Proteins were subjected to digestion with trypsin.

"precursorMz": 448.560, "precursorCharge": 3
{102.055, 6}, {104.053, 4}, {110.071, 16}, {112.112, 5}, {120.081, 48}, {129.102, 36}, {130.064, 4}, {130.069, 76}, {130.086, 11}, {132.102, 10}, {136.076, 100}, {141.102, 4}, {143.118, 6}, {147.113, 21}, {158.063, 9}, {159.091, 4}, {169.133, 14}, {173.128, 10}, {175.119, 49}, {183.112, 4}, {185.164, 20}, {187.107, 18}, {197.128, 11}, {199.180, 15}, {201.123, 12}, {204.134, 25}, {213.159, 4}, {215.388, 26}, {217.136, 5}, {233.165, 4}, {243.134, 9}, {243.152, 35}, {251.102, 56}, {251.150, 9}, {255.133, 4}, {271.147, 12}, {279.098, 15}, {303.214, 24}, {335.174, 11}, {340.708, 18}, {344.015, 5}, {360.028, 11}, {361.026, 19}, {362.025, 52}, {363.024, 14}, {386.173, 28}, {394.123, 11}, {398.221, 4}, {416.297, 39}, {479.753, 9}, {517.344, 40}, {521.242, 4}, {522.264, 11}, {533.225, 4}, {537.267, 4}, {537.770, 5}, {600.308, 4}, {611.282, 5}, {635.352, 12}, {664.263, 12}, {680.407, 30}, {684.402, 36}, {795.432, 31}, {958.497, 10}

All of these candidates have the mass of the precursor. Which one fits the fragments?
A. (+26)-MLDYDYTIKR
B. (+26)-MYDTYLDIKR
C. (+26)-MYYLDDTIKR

A. Series b and y, matched ions: 15 for A, 4 for B and 5 for C.

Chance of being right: 85%
Fragment ions: 104.05 [immonium M], 130.07 [a1], 136.08 [immonium Y], 158.06 [b1], 175.12 [y1], 243.15 [a2], 251.10 [DY-CO internal], 271.15 [b2], 279.10 [DY internal], 303.21 [y2], 340.71 [y5++], 386.17 [b3], 394.12 [DYD internal], 398.22 [y6++], 416.30 [y3], 479.75 [y7++], 517.34 [y4], 537.27 [y8++], 664.26 [b5], 680.41 [y5], 795.43 [y6], 958.50 [y7]